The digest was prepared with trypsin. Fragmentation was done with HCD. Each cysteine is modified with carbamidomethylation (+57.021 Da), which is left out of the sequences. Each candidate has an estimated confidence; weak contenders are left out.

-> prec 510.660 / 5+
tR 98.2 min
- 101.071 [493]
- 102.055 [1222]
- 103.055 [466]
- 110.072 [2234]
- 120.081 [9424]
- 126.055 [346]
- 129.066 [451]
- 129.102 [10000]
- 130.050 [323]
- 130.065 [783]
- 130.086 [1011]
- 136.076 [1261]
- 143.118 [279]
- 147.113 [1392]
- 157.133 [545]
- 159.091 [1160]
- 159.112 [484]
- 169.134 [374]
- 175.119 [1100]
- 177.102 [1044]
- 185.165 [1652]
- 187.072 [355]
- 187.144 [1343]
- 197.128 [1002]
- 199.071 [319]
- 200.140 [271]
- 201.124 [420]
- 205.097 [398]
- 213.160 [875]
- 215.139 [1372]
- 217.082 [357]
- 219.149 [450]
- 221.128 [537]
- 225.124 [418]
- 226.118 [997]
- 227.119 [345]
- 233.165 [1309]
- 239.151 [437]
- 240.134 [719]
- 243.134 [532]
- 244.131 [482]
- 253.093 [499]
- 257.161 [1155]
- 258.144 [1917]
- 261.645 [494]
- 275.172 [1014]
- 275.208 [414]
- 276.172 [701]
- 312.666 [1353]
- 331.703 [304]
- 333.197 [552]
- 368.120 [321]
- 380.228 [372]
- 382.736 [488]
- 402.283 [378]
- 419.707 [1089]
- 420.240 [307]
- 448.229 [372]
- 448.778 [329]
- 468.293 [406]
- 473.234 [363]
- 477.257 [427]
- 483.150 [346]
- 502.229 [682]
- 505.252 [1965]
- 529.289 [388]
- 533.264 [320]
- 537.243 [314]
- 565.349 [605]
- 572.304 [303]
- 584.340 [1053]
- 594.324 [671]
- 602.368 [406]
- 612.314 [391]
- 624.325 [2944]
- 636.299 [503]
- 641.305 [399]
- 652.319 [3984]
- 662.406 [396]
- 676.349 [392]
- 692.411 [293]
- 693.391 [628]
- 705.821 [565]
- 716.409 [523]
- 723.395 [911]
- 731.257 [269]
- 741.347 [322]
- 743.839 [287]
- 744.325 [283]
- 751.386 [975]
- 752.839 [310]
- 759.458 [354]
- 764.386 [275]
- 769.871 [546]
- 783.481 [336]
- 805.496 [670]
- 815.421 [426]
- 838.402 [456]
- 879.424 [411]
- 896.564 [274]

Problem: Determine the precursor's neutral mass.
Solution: First m/z − 1.00728, then × 5: 2548.264 Da.

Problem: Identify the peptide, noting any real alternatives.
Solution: SRGFGFVLFKESESVDKVM(ox)DQK
Confidence: near certain

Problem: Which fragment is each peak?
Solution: 129.102 -> y1-H2O, 120.081 -> F immonium, 652.319 -> b6, 624.325 -> a6, 505.252 -> b5, 258.144 -> y2-NH3, 147.113 -> y1, 102.055 -> E immonium, 257.161 -> y2-H2O, 275.172 -> y2, 130.086 -> y1-NH3, 751.386 -> b7, 723.395 -> a7, 705.821 -> y12++, 769.871 -> y13++, 636.299 -> y5, 101.071 -> Q immonium, 477.257 -> a5, 815.421 -> y7-CH4SO, 879.424 -> y7, 641.305 -> y11++, 448.229 -> b4, 473.234 -> y4-CH4SO, 533.264 -> y9++, 537.243 -> y4, 572.304 -> y5-CH4SO, 764.386 -> y6

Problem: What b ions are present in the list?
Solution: b4, b5, b6 and b7.

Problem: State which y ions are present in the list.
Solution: y1, y2, y4, y5, y6, y7, y9, y11, y12 and y13.

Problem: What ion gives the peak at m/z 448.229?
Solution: The peak at m/z 448.229 is the ion b4, which here means the first 4 residues (SRGF), charge 1+.

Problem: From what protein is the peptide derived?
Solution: Heterogeneous nuclear ribonucleoprotein D0 (HNRNPD, Q14103), residues 137 to 158.